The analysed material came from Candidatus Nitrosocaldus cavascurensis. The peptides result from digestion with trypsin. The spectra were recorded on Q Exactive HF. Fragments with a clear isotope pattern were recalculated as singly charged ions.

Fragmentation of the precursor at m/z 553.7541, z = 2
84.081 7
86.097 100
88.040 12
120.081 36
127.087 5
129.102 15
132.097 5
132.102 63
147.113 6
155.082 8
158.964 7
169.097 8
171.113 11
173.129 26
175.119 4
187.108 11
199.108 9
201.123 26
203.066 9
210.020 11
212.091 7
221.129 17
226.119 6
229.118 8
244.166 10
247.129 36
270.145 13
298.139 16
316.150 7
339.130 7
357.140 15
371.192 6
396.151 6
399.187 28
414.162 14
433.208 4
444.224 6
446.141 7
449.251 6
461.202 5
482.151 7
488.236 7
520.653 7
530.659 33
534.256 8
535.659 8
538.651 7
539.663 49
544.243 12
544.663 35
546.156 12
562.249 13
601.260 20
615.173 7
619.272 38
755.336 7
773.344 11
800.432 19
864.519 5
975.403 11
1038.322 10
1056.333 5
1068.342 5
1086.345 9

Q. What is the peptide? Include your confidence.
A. {"TPAEYGPGSDL": "99%"}

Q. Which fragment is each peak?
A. y1 at 132.102, y2 at 247.129, y5 at 488.236, b2 at 199.108, b3 at 270.145, b4 at 399.187, b5 at 562.249, b6 at 619.272, b8 at 773.344, b10 at 975.403, y2-H2O at 229.118, y3-H2O at 316.150, b5-H2O at 544.243, b6-H2O at 601.260, b8-H2O at 755.336, a2 at 171.113, a4 at 371.192, a5 at 534.256, internal GP-CO at 127.087, internal GP at 155.082, internal PA at 169.097, internal SD at 203.066, internal PAE at 298.139, internal PGSD at 357.140, internal PAEY at 461.202, imm. L/I at 86.097, imm. D at 88.040

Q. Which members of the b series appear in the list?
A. b2, b3, b4, b5, b6, b8 and b10.

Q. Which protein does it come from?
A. Putative Surface associated S-layer protein (NCAV_0187, A0A2K5AP30), residues 195 to 205.

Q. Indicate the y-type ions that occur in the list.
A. y1, y2 and y5.